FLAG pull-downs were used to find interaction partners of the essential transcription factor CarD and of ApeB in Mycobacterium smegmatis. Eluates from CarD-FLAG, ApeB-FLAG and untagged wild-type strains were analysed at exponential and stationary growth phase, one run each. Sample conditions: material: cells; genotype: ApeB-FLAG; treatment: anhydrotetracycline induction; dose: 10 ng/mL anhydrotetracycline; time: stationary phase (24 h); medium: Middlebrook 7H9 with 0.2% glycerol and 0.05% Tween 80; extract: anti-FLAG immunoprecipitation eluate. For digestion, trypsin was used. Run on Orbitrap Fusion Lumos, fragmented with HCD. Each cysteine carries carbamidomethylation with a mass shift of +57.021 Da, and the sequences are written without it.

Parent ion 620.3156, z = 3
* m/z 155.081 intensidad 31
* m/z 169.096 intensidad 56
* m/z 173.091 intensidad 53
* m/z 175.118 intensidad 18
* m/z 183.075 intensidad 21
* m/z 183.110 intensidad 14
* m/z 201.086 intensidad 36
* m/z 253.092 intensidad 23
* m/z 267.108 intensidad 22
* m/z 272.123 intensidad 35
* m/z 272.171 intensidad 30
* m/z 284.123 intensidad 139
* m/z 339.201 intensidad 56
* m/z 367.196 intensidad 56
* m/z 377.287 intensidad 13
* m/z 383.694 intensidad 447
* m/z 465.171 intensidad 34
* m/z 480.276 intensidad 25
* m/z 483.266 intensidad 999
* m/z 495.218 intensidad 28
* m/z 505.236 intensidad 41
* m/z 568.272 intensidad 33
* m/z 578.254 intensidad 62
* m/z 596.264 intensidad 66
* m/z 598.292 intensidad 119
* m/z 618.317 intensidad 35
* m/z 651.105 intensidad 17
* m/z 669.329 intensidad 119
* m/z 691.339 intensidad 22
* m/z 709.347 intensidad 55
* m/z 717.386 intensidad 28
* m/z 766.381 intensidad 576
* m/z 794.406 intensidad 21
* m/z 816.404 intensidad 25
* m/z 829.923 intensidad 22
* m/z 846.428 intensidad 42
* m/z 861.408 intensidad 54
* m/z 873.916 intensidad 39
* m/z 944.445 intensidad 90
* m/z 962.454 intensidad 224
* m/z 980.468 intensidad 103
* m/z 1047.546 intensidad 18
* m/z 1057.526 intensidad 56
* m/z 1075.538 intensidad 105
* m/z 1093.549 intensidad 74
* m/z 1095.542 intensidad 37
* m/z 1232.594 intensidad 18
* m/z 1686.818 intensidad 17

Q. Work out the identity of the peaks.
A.
y1	175.118
y2	272.171
y4	483.266
y5	598.292
y6	669.329
y7	766.381
y7^2	383.694
y10	1095.542
y11	1232.594
y14^2	794.406
y15^2	829.923
b2	201.086
b3	272.123
b9	980.468
b10	1093.549
b2-H2O	183.075
b4-H2O	367.196
b5-H2O	480.276
b8-H2O	861.408
b9-H2O	962.454
b10-H2O	1075.538
a2	173.091
int. PA	169.096
int. HD	253.092
int. EH	267.108
int. PAD	284.123
int. IEHD	495.218

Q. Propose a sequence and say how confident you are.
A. {"EAALIEHDTLPADPNPR": "secure"}

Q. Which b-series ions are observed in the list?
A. b2, b3, b9 and b10.

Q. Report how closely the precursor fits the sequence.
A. +1.5 ppm, based on a calculated m/z of 620.3146.

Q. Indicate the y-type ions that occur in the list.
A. y1, y2, y4, y5, y6, y7, y10, y11, y14 and y15.

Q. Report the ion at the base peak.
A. What appears at m/z 483.266 is y4, namely the last 4 residues (PNPR), charge 1+.